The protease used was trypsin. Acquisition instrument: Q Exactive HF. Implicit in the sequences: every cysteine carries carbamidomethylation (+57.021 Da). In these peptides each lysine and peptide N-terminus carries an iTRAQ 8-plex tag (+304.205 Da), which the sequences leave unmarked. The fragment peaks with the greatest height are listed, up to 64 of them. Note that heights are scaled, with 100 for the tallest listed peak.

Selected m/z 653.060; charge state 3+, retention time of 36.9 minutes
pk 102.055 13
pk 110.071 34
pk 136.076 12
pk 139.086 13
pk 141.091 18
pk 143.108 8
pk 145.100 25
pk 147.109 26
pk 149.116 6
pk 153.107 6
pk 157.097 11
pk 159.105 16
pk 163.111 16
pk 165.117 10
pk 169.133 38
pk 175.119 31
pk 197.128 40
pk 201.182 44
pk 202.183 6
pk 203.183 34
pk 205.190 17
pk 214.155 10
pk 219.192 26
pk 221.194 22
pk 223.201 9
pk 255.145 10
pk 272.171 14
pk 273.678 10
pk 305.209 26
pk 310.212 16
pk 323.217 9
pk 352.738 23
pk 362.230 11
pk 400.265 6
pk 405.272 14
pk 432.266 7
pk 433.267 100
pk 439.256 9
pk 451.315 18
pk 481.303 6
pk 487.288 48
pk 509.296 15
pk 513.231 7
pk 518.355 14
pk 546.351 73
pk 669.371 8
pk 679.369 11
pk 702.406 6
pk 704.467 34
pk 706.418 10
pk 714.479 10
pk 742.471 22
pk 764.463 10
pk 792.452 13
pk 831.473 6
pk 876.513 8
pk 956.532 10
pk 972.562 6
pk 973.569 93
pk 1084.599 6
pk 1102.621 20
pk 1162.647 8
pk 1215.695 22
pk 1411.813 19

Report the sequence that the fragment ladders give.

The neutral mass of the precursor (m/z 653.060, 3+) is 1956.158 Da.

Series: y; read from: C-terminus; start: water plus a proton (19.018):
y1 175.119: +156.101 = R
y2 272.171: +97.052 = P
y3 704.467: +432.296 = K(+304.21)
y5 876.513: +172.046 = a gap (could be D + G, in either order)
y6 973.569: +97.056 = P
y7 1102.621: +129.052 = E
y8 1215.695: +113.074 = L/I
y10 1411.813: +196.118 = a gap (could be P + V, in either order)
How far from the last y ion to MH+? 545.35 = a gap (could be L/I + Q, after taking off the terminal +304.21, in either order)

b series, read from the N-terminus, beginning at a proton (1.007):
b1 433.267: +432.260 = Q with the terminal +304.21
b2 546.351: +113.084 = L/I
b4 742.471: +196.120 = a gap (could be P + V, in either order)

So far the sequence reads QL(196.120 Da)LEP(172.046 Da)KPR, with masses in place of the unread parts. L is written for L/I.

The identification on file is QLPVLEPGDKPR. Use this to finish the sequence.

The gap of 196.120 is PV, calculated 196.121.
The gap of 172.046 is GD, calculated 172.048.
Peptide mass: 1956.162 Da (calculated).

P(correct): 99%
Annotated peaks:
102.055 Imm-E
169.133 PV-CO internal
175.119 y1
197.128 PV internal
255.145 y2-NH3
272.171 y2
305.209 whole tag
310.212 LPV internal
352.738 y3^2+
405.272 a1
433.267 b1
439.256 PVLE internal
487.288 y6^2+
518.355 a2
546.351 b2
702.406 PGDK internal
704.467 y3
706.418 y10^2+
714.479 a4
742.471 b4
876.513 y5
956.532 y6-NH3
973.569 y6
1084.599 y7-H2O
1102.621 y7
1215.695 y8
1411.813 y10